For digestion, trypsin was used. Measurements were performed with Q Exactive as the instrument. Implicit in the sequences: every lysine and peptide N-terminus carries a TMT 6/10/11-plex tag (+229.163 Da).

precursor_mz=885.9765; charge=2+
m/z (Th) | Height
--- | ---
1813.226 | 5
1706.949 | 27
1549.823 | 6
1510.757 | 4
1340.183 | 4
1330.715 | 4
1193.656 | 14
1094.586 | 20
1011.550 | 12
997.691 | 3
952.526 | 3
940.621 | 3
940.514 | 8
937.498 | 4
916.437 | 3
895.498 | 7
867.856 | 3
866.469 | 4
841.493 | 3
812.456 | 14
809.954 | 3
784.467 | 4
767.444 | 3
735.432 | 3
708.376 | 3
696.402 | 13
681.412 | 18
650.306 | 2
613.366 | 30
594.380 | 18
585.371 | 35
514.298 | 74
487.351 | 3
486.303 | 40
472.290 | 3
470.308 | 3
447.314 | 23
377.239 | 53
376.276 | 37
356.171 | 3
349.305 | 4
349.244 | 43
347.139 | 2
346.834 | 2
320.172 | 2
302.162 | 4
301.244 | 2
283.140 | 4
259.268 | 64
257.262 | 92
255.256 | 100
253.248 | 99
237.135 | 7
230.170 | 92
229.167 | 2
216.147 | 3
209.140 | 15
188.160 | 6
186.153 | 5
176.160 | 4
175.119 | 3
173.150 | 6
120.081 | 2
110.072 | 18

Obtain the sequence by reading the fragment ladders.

Precursor: m/z 885.9765; charge: 2+; neutral mass: 1769.938 Da.

The y ions, taken from the C-terminus, build up from water plus a proton (19.018):
y1 376.276: +357.258 = K(+229.16)
y2 447.314: +71.038 = A
y3 594.380: +147.066 = F
y4 681.412: +87.032 = S
y5 812.456: +131.044 = M
y6 940.514: +128.058 = Q
y7 1011.550: +71.036 = A
From the last y ion to the intact peptide (MH+): 759.40 = residues left unassigned

Start at 1.007 (a proton) and follow the b series from the N-terminus:
b1 377.239: +376.232 = F with the terminal +229.16
b2 514.298: +137.059 = H
b3 613.366: +99.068 = V

Between the cleavages of b 613.366 and y 1011.550, by the precursor mass: 147.04 = M(+15.99)

The matching peptide is FHVM(+15.99)AQMSFAK; 1769.936 Da is its calculated mass.

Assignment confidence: 99%
Peak labels:
y1 376.28
y2 447.31
y3 594.38
y4 681.41
y5 812.46
y6 940.51
y7 1011.55
b1 377.24
b2 514.30
b3 613.37
y8-CH4SO 1094.59
y9-CH4SO 1193.66
y10-CH4SO 1330.72
b4-CH4SO 696.40
b5-CH4SO 767.44
b6-CH4SO 895.50
a1 349.24
a2 486.30
a3 585.37
internal-M(+15.99)AQ 347.14
imm H 110.07
imm F 120.08
tag ion 230.17